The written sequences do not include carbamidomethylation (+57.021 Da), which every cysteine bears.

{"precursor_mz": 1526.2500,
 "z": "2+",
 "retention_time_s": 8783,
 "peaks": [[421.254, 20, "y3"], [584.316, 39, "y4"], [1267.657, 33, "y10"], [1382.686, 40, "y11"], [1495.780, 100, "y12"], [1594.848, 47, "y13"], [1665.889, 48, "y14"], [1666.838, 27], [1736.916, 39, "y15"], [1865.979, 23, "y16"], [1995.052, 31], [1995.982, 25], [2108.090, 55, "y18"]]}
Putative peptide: DLGTQENSVLEEAAVLDDVQDLIYFVR (confidence 90%)
Modified residues: none
Molecular formula: C134H211N33O48
Monoisotopic mass: 3050.5084 Da
Precursor error: -7.5 ppm
Explained intensity: 84%
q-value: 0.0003
Neutral mass: 3050.485 Da
Order not fixed by the main ion series: D1-V9, L10-E11, D18-I23, F25-R27

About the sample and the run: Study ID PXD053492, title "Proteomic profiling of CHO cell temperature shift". Species of origin: Cricetulus griseus. The sample: strain: CHO-K1 (monoclonal antibody producing); material: cells; medium: SFM-II; treatment: temperature shift to 31 °C. Enzymatic digestion was performed using trypsin. MS2 spectra: HCD, acquired on Orbitrap Eclipse.